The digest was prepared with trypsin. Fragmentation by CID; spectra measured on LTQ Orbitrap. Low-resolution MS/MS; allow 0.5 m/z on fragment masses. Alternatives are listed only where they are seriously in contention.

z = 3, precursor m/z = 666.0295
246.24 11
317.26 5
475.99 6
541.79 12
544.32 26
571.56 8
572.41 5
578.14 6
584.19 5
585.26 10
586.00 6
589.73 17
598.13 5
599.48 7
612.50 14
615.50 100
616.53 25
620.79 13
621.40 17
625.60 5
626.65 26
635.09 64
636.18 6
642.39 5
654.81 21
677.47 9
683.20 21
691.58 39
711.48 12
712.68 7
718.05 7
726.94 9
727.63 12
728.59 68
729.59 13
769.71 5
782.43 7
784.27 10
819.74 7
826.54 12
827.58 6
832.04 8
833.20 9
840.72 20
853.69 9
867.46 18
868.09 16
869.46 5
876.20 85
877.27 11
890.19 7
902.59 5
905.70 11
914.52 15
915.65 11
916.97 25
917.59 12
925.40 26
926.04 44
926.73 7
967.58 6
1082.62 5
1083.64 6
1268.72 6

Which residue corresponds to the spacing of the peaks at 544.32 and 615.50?
The two peaks differ by 71.18; this matches alanine (A), residue mass 71.04.

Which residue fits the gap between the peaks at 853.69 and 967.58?
Difference 113.89, in line with asparagine (N) (residue mass 114.04).

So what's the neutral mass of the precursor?
1995.067 Da [(m/z − 1.00728) × 3].

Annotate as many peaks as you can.
y(2)	246.24
y(3)	317.26
b(10)++	541.79
y(5)	544.32
b(5)	612.50
y(6)	615.50
y(6) iso1	616.53
b(11)++	635.09
b(12)++	691.58
b(6)	711.48
b(13)-H2O++	718.05
b(13)++	726.94
y(7)	728.59
y(7) iso1	729.59
b(7)	782.43
b(14)++	784.27
b(15)++	840.72
b(8)	853.69
b(16)++	876.20
y(8)	914.52
y(8) iso1	915.65
b(17)++	925.40
b(9)	967.58
b(10)	1082.62
b(11)	1268.72

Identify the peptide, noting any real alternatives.
VIHDFVAANDWIANLAVK
How sure: 0.99
Other contenders: nothing close

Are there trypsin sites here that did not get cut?
No site was missed.

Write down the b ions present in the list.
b5, b6, b7, b8, b9, b10, b11, b12, b13, b14, b15, b16 and b17.